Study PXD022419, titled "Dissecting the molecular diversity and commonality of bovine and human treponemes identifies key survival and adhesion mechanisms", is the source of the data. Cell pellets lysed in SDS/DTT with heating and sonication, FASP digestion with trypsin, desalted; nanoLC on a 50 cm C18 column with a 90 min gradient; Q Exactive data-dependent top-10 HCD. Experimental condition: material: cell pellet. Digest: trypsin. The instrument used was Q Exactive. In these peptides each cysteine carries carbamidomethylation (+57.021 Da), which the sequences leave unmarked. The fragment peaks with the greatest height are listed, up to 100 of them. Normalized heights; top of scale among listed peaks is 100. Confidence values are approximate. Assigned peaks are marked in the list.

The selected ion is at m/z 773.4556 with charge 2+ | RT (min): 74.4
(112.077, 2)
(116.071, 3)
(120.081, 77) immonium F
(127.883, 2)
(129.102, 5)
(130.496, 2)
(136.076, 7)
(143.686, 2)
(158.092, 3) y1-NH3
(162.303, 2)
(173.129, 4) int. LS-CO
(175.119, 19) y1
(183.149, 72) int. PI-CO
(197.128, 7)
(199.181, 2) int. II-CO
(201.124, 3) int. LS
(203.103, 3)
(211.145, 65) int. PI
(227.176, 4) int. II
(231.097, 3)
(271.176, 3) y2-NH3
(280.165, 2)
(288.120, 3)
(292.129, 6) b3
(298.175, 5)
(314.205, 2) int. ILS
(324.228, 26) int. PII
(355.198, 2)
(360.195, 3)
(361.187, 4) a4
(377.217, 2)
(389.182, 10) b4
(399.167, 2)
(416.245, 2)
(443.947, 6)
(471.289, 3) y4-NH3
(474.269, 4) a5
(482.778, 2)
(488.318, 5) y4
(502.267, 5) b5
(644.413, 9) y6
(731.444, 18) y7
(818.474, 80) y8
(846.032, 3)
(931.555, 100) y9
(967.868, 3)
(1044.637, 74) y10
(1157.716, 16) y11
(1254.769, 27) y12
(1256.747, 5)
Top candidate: SGFPIILSSGVSLLR
Assignment confidence: almost certain, 99%
Mods: none
Molecular formula: C71H120N18O20
Calculated monoisotopic mass: 1544.8926 Da
Mass error: +2.6 ppm
Explained intensity: 89%
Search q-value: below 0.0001
Protein: SAF domain protein (FUT82_11785, A0A0B7H211)
Residues: 172-186
Neutral mass: 1544.897 Da